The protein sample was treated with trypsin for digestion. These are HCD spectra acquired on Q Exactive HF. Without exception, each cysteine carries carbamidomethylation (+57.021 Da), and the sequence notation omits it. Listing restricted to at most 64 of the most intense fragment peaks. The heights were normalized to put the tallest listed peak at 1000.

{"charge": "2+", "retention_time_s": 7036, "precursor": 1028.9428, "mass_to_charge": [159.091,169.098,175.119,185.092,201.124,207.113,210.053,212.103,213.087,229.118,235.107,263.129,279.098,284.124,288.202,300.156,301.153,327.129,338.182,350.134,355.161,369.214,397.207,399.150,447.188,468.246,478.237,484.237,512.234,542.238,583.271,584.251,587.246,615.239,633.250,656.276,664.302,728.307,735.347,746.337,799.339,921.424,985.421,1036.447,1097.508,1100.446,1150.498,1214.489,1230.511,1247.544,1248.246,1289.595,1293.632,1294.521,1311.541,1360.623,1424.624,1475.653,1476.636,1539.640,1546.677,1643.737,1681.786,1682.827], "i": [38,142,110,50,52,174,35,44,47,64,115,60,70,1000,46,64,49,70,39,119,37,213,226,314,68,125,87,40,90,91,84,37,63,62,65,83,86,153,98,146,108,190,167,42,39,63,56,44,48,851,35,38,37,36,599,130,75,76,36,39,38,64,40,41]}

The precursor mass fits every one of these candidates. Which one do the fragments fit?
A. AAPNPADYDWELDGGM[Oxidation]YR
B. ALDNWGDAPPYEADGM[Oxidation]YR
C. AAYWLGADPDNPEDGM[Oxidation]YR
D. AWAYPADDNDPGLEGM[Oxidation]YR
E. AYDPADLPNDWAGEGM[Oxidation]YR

Option E. Totals of matched b and y ions: 4 for A, 5 for B, 3 for C, 4 for D and 17 for E.

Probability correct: 99%
Identified fragments: y1 (175.119), y2 (338.182), y4 (542.238), y6 (728.307), y7 (799.339), y8 (985.421), y9 (1100.446), y10 (1214.489), y11 (1311.541), y11++ (656.276), y12 (1424.624), y13 (1539.640), b2 (235.107), b3 (350.134), b4 (447.188), b6 (633.250), b7 (746.337), y4-CH4SO (478.237), y6-CH4SO (664.302), y8-CH4SO (921.424), y9-CH4SO (1036.447), y10-CH4SO (1150.498), y11-CH4SO (1247.544), y11-NH3 (1294.521), y12-CH4SO (1360.623), y13-CH4SO (1475.653), y15-CH4SO (1643.737), b6-H2O (615.239), a2 (207.113), internal DPA (284.124), internal ADL (300.156), internal PND (327.129), internal PADL (397.207), internal DPAD (399.150), imm W (159.091)